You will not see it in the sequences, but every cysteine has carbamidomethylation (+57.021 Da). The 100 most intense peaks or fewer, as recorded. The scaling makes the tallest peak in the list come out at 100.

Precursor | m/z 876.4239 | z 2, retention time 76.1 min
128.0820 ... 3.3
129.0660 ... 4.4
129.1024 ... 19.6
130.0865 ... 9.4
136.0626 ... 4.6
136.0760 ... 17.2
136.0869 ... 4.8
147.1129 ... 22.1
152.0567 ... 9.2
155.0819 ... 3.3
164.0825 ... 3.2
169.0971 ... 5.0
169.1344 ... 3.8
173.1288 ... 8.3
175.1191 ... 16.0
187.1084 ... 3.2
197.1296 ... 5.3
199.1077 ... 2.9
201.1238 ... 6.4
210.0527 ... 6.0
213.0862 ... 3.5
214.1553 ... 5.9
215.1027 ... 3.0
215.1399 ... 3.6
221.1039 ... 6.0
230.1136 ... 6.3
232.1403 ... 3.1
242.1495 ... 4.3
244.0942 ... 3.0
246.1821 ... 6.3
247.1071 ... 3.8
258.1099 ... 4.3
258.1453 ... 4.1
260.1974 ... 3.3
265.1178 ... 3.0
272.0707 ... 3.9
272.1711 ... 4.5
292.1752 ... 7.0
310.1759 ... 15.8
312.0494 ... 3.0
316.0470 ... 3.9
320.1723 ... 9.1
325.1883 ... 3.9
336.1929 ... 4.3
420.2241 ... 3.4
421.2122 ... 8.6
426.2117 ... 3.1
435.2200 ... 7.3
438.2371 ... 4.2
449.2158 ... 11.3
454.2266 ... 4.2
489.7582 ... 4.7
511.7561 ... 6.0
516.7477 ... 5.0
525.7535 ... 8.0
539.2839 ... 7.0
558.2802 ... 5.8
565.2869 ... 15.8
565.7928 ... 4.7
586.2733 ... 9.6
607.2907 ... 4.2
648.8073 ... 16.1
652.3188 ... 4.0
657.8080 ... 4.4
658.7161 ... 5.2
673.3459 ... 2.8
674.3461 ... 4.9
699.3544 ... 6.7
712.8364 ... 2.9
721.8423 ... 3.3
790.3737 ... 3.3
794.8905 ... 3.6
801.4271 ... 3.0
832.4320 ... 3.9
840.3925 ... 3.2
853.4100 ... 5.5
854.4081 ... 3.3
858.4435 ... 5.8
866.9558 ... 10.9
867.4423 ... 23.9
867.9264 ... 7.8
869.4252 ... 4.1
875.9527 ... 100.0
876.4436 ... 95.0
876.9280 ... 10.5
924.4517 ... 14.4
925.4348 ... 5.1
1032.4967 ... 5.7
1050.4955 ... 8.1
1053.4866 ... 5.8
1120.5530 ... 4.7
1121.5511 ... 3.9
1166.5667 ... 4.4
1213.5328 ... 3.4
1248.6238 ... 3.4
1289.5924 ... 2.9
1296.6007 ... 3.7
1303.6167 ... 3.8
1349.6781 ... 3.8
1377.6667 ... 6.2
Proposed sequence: [+26.0157]-HGVEHLSTYYTQYK
Confidence: 85%
PTMs: an acetaldehyde adduct on the N-terminus
Matched intensity: 36%
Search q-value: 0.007
From protein: Large ribosomal subunit protein eL21 (rpl-21, P34334)
Taxon: Caenorhabditis elegans
Order taken from the database: S7-Y9
Fragment assignments: y1 (147.1129), y1-H2O (129.1024), imm(Y) (136.0760), b11-H2O++ (648.8073), y2 (310.1759), b4 (449.2158), b5 (586.2733), y1-NH3 (130.0865), b3 (320.1723), y3-NH3 (421.2122), int. LS-CO (173.1288), b9 (1050.4955), b9++ (525.7535), b8-H2O++ (435.2200), y4 (539.2839), a3 (292.1752), b6 (699.3544), int. LS (201.1238), int. TQ (230.1136), b2 (221.1039), a5 (558.2802), y8 (1053.4866), b9-H2O (1032.4967), b9-H2O++ (516.7477), a1 (136.0869), b11++ (657.8080), y9 (1166.5667), b10++ (607.2907), y3 (438.2371), b8-H2O (869.4252), y10++ (652.3188), int. TY-H2O (247.1071), y10 (1303.6167), b11-H2O (1296.6007), y13++ (794.8905), y3-H2O (420.2241), b12++ (721.8423), b1 (164.0825), int. TY (265.1178), b12-H2O++ (712.8364)

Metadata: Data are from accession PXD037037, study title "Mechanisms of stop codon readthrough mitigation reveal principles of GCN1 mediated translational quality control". Species in the dataset: Caenorhabditis elegans and Homo sapiens. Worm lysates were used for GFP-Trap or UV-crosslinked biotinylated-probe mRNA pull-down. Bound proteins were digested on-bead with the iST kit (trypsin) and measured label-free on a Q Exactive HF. The sample was digested using trypsin. Instrument and fragmentation method: Q Exactive HF, HCD.